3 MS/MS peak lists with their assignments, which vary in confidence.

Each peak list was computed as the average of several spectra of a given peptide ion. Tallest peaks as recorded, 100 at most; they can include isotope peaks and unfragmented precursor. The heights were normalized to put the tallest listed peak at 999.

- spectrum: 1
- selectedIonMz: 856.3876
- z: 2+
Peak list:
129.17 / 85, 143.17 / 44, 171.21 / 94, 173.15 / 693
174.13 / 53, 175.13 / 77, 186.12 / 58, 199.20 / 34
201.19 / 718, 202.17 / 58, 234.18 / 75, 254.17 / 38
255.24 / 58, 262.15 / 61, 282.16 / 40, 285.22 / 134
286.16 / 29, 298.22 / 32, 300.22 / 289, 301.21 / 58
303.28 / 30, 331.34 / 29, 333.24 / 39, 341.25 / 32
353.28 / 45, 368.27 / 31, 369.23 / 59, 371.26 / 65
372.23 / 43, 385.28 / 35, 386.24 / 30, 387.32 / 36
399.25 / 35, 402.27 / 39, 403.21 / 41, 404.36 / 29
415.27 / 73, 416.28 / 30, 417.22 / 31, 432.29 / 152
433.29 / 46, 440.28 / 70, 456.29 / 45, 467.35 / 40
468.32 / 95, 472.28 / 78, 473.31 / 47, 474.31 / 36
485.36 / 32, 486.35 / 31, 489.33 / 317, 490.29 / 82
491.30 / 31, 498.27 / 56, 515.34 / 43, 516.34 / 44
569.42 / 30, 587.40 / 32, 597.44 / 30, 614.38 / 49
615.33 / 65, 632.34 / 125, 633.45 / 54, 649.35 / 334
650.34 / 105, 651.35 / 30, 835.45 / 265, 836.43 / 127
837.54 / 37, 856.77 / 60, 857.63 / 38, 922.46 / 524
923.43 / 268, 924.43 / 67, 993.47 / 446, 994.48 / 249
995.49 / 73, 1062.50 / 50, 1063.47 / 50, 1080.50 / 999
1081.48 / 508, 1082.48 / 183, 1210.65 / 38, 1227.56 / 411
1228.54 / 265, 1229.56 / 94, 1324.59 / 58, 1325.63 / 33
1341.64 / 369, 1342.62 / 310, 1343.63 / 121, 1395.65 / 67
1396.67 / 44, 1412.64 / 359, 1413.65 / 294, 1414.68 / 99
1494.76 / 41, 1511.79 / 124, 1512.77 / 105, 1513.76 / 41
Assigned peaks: 175.13 = y1, 432.29 = y3, 489.33 = y4, 649.35 = y5, 835.45 = y6, 922.46 = y7, 993.47 = y8, 1080.50 = y9, 1227.56 = y10, 1341.64 = y11, 1412.64 = y12, 1511.79 = y13, 201.19 = b2, 300.22 = b3, 371.26 = b4, 485.36 = b5, 415.27 = y3-NH3, 472.28 = y4-NH3, 1062.50 = y9-H2O, 1324.59 = y11-NH3, 1395.65 = y12-NH3, 1494.76 = y13-NH3, 282.16 = b3-H2O, 353.28 = b4-H2O, 467.35 = b5-H2O, 468.32 = b5-NH3, 615.33 = b6-NH3, 173.15 = a2, 632.34 = b6 or y5-NH3, 433.29 = y3 iso1, 490.29 = y4 iso1, 650.34 = y5 iso1, 836.43 = y6 iso1, 923.43 = y7 iso1, 994.48 = y8 iso1, 1081.48 = y9 iso1, 1228.54 = y10 iso1, 1325.63 = y11-NH3 iso1, 1342.62 = y11 iso1, 1396.67 = y12-NH3 iso1, 1413.65 = y12 iso1, 1512.77 = y13 iso1
Candidate peptides:
1. TVVANFSASWC(+57.02)GPC(+57.02)R 99%
Matched intensity: 76%

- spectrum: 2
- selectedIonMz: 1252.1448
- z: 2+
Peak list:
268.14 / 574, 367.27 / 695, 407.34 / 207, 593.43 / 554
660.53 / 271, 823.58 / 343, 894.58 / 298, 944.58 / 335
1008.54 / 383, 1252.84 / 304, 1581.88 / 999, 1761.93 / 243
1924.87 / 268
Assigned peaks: 593.43 = y5, 1008.54 = y9, 1581.88 = y14, 1924.87 = y17, 367.27 = b4, 660.53 = b7-H2O, 1761.93 = b17-H2O, 894.58 = y8 or a9
Candidate peptides:
1. VGPILVVDEPFTIDNGLMTPTM(+15.99)K 75%
2. VGPILVVDEPFTIDNGLM(+15.99)TPTMK 15%
The site of the modification is ambiguous.

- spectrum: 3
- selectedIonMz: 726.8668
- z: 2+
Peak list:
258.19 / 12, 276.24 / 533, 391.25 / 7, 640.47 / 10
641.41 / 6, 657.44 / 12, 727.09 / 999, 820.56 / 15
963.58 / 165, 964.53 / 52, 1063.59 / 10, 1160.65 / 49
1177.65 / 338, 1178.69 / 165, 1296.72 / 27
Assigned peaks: 276.24 = y2, 391.25 = y3, 1296.72 = y11, 963.58 = b8, 1177.65 = b10, 258.19 = y2-H2O, 1160.65 = b10-NH3, 657.44 = a6, 820.56 = a7, 964.53 = b8 iso1, 1178.69 = b10 iso1
Candidate peptides:
1. RNIMGIYDVDTR 90%
Matched intensity: 57%

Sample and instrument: The sample comes from Zea mays. Spectra were acquired by HCD fragmentation. Expect fragment mass errors of up to 0.5 m/z.